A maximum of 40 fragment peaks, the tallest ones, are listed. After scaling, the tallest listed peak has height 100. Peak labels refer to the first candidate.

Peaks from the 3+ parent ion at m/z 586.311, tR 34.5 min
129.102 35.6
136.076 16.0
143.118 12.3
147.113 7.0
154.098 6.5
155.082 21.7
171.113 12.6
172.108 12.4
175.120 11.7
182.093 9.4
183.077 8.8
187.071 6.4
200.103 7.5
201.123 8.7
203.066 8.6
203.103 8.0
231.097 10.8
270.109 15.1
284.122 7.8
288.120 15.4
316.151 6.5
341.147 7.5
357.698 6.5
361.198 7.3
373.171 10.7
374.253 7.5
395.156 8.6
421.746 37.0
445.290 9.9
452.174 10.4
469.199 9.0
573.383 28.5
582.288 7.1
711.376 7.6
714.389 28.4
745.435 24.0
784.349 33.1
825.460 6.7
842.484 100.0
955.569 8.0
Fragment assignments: y8 at 842.48; y8(2+) at 421.75; y1-H2O at 129.10; b8-H2O at 784.35; y5 at 573.38; y7 at 745.44; internal-PG at 155.08; internal-TEG at 288.12; internal-PGD at 270.11; internal-GL at 171.11; a2 at 172.11; internal-GL-CO at 143.12; internal-TE at 231.10; internal-GLSD at 373.17; b2-H2O at 182.09; b5-H2O at 469.20; b2-NH3 at 183.08; internal-LS at 201.12; internal-SD at 203.07; internal-TE-CO at 203.10; y9 at 955.57; b3-NH3 at 284.12; y3 at 374.25; b2 at 200.10; internal-PGDA at 341.15; b6-H2O at 582.29; y1 at 147.11; y8-NH3 at 825.46; internal-LSD at 316.15; internal-EG at 187.07
Sequence: QATEGLSDIPGDAKARK
Conf.: fairly confident
Modifications: none
Elemental formula: C73H125N23O27
Bond coverage: 7 of 16
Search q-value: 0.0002
Measured neutral mass: 1755.911 Da
Stretches of unproven order: Q1-A2, T3-D8, G11-D12, A13-K14, A15-R16

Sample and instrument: Experimental condition: material: conidial surface peptides (trypsin shaving); medium: potato dextrose agar. The digest was prepared with trypsin. Acquired on Q Exactive HF.